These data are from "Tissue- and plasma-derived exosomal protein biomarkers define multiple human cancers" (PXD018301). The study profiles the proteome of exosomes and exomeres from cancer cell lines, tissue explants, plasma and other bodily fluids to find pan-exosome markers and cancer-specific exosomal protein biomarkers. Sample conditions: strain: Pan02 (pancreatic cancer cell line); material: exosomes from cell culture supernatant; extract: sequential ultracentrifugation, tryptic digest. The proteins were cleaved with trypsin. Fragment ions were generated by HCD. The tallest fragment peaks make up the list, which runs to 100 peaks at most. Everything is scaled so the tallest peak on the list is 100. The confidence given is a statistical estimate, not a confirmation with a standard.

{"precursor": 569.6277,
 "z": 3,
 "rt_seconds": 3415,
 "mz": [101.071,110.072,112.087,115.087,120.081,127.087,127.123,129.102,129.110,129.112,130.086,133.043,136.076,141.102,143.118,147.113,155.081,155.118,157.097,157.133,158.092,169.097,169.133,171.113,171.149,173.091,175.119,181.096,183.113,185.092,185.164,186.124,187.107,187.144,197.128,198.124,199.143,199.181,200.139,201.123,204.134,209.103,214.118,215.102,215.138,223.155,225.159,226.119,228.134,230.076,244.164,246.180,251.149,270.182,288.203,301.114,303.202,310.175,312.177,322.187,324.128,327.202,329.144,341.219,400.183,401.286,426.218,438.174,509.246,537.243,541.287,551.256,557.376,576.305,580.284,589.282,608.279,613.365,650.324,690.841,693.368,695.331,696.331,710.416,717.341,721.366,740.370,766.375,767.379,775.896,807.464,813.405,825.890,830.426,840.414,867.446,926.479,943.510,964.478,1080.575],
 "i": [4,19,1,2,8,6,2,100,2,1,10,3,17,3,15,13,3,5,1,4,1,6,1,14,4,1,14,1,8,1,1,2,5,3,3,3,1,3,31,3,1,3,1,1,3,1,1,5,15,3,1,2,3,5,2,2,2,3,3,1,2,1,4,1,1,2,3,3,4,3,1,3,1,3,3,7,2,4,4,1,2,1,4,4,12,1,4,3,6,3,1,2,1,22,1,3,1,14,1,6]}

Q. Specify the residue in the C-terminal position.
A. Residue: arginine (R).

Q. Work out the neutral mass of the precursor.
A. 1705.861 Da; that is (m/z − 1.00728) times 3.

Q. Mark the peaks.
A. 175.119 [y1 +R], 312.177 [y2 +H], 426.218 [y3 +N], 589.282 [y4 +Y], 717.341 [y5 +Q], 830.426 [y6 +L], 943.510 [y7 +L], 1080.575 [y8 +H], 576.305 [y9^2 +A], 690.841 [y11^2 +ND], 740.370 [y12^2 +V], 775.896 [y13^2 +A], 157.097 [b1 +[+57.0215]-V], 228.134 [b2 +A], 327.202 [b3 +V], 158.092 [y1-NH3], 813.405 [y6-NH3], 926.479 [y7-NH3], 767.379 [y13-NH3^2], 129.102 [a1], 200.139 [a2], 143.118 [internal AV-CO], 171.113 [internal AV], 186.124 [internal VN-CO], 209.103 [internal AH], 214.118 [internal VN], 223.155 [internal HL-CO], 230.076 [internal ND], 251.149 [internal HL], 301.114 [internal NDA], 322.187 [internal AHL], 324.128 [internal DAH], 329.144 [internal VND], 400.183 [internal AVND], 438.174 [internal NDAH], 101.071 [immonium Q], 110.072 [immonium H], 112.087 [immonium R-NH3], 129.112 [immonium R], 136.076 [immonium Y]

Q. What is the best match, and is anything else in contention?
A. [+57.0215]-VAVNDAHLLQYNHR, probability 90%